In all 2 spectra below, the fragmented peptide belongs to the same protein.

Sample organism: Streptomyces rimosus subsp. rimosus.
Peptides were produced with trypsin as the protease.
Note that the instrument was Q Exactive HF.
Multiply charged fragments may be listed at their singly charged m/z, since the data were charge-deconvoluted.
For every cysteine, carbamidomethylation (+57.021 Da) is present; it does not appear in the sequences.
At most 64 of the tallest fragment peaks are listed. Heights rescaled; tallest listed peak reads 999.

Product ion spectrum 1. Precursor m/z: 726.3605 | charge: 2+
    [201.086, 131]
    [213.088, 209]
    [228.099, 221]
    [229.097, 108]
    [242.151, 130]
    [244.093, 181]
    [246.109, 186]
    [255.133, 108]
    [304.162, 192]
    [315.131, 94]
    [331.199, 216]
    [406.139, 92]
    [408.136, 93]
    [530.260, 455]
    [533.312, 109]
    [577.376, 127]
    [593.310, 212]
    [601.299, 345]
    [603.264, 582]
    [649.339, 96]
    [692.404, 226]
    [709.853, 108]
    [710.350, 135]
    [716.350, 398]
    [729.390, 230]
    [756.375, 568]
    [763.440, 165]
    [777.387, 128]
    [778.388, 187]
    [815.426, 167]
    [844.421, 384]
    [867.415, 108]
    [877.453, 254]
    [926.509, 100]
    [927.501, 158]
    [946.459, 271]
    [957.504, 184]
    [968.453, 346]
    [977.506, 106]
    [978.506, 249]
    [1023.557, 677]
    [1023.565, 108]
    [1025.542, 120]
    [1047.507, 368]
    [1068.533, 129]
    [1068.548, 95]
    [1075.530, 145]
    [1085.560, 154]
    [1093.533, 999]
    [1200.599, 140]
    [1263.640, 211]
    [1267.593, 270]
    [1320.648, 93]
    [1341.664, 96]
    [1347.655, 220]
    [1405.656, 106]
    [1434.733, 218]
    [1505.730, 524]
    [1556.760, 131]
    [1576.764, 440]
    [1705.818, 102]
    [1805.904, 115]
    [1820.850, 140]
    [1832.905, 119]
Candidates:
  ALGYTMVLPDEDK: 99%
Interpreted peaks: 603.264 -> y5; 716.350 -> y6; 946.459 -> y8; 1047.507 -> y9; 1267.593 -> y11; 242.151 -> b3

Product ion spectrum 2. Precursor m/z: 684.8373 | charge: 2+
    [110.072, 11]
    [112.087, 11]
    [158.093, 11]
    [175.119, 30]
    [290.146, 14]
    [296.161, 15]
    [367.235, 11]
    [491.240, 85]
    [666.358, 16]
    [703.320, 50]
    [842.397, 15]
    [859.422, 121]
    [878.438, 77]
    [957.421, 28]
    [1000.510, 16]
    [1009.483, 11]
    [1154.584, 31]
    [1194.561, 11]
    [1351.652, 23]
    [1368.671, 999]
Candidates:
  [Gln->pyro-Glu]-QIAVDRPDMQGR: 99%
Interpreted peaks: 175.119 -> y1; 491.240 -> y4; 703.320 -> y6; 859.422 -> y7; 296.161 -> b3; 666.358 -> b6; 878.438 -> b8; 1009.483 -> b9; 1194.561 -> b11; 158.093 -> y1-NH3; 842.397 -> y7-NH3; 957.421 -> y8-NH3; 1368.671 -> prec; 112.087 -> immonium R-NH3

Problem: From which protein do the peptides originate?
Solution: ATP-dependent zinc metalloprotease FtsH (ftsH1, A0ABY3Z1S7).

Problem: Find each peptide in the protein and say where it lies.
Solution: QIAVDRPDMQGR (335-346), ALGYTMVLPDEDK (461-473).

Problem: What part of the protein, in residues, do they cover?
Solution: 25 of 671 residues, which is 4%.